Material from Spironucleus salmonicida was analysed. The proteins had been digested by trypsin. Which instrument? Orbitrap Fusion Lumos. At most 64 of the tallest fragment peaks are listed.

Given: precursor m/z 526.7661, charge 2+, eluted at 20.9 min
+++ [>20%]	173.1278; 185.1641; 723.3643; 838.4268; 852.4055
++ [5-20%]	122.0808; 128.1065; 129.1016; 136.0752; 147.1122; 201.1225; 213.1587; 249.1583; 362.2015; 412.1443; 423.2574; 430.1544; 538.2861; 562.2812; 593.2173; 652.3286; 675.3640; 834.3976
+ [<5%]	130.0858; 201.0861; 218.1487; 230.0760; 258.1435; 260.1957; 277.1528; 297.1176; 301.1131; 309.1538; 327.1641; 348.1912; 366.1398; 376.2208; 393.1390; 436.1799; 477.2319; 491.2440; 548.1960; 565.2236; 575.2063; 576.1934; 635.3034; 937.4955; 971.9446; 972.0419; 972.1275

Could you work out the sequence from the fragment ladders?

Precursor (2+) at m/z 526.7661: neutral mass 1051.518 Da.

y series read C-terminus first; origin at water plus a proton (19.018):
y1 147.1122: +128.0944 = K
y2 260.1957: +113.0835 = L/I
y3 423.2574: +163.0617 = Y
y4 538.2861: +115.0287 = D
y5 652.3286: +114.0425 = N
y6 723.3643: +71.0357 = A
y7 852.4055: +129.0412 = E
Remainder from the last y ion to MH+: 200.12 = a gap that may be L/I + S, or T + V (this step gives no order)

Partial sequence: [200.12 Da]EANDYLK. Each L may be isoleucine.

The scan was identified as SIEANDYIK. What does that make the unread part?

200.12 = SI (calculated 200.116)
Calculated mass 1051.519 Da; observed 1051.518 Da.

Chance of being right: 0.99
Peak assignments: 147.11 (y1), 260.20 (y2), 423.26 (y3), 538.29 (y4), 652.33 (y5), 723.36 (y6), 852.41 (y7), 201.12 (b2), 129.10 (y1-H2O), 130.09 (y1-NH3), 635.30 (y5-NH3), 834.40 (y7-H2O), 173.13 (a2), 201.09 (internal EA), 230.08 (internal ND), 249.16 (internal YI-CO), 277.15 (internal YI), 301.11 (internal AND), 393.14 (internal NDY), 430.15 (internal EAND), 136.08 (immonium Y)
Likely co-fragmented peptide: IVYLAESQK/2 at m/z 525.80, with 213.16 (b2), 362.20 (y3), 376.22 (b3), 491.24 (y4), 562.28 (y5), 675.36 (y6), 838.43 (y7), 937.50 (y8)